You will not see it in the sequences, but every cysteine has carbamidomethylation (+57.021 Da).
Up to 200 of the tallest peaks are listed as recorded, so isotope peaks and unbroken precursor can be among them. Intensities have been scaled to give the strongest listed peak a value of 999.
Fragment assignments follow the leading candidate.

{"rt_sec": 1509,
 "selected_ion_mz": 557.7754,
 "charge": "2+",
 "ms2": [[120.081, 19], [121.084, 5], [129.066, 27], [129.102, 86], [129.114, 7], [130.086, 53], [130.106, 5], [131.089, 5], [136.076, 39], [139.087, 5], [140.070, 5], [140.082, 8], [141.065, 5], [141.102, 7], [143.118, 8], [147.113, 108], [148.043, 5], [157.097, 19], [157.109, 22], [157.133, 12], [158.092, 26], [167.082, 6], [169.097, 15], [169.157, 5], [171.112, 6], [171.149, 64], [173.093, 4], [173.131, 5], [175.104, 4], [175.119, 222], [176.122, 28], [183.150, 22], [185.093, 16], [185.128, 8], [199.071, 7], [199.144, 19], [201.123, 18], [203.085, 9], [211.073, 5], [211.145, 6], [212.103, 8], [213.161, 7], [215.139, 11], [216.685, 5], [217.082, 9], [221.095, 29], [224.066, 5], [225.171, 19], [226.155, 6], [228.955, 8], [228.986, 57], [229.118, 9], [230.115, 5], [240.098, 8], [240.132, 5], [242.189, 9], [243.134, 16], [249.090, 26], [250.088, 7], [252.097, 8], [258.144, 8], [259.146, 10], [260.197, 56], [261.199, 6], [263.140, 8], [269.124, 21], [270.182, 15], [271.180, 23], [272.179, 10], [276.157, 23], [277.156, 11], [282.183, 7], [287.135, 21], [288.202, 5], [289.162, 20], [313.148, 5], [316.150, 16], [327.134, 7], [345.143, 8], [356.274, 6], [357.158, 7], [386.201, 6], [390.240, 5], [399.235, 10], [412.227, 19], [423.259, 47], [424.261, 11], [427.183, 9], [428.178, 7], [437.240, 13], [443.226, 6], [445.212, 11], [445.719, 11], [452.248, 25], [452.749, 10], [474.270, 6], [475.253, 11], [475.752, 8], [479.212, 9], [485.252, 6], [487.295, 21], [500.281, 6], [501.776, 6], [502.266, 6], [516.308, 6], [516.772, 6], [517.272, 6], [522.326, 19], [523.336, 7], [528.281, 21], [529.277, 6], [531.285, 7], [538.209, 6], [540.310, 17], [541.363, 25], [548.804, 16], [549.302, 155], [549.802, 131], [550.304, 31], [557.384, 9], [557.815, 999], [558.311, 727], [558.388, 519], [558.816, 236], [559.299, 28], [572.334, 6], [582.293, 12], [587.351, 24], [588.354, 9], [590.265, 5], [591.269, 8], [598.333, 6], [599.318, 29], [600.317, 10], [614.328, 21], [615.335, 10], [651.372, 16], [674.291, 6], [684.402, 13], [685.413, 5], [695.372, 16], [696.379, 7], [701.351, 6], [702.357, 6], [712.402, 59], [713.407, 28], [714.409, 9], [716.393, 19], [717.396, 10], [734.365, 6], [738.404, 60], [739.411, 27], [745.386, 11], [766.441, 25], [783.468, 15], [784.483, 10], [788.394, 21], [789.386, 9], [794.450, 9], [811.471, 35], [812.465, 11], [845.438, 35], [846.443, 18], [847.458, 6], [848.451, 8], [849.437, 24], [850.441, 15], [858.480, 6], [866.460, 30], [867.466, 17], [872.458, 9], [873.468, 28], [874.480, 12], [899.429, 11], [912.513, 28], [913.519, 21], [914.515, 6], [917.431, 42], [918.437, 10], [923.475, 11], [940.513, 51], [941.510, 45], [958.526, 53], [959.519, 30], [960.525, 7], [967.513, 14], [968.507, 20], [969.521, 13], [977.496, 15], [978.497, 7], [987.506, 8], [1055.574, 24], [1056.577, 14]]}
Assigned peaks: 147.11 (y1 +K); 260.20 (y2 +L); 423.26 (y3 +Y); 522.33 (y4 +V); 651.37 (y5 +E); 738.40 (y6 +S); 866.46 (y7 +Q); 967.51 (y8 +T); 249.09 (b2 +M(ox)T); 129.10 (y1-18); 130.09 (y1-17); 848.45 (y7-18); 849.44 (y7-17); 475.25 (y8-18^2+); 185.09 (b2-64); 313.15 (b3-64); 221.10 (a2); 316.15 (int. SEV); 345.14 (int. QSE); 479.21 (int. SEVY); 136.08 (immonium Y); 130.11 (y1-18 isotope); 131.09 (y1-17 isotope); 261.20 (y2 isotope); 424.26 (y3 isotope); 475.75 (y8-18^2+ isotope); 739.41 (y6 isotope); 850.44 (y7-17 isotope); 867.47 (y7 isotope)
Best hit: M(ox)TQSEVYLK
Posterior probability: 99%
Runners-up: none
Calculated mass: 1113.5376 Da
Precursor error: -1.2 ppm
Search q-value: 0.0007
Measured neutral mass: 1113.536 Da
Residues the ladder does not order: none

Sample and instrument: Sample conditions: organism: Metallosphaera javensis and Candidatus Micrarchaeota ARM-1; material: whole cells; treatment: co-culture with symbiont ARM-1. Protease used: trypsin. Mass spectrometer: Orbitrap Exploris 480. Fragmentation method: HCD.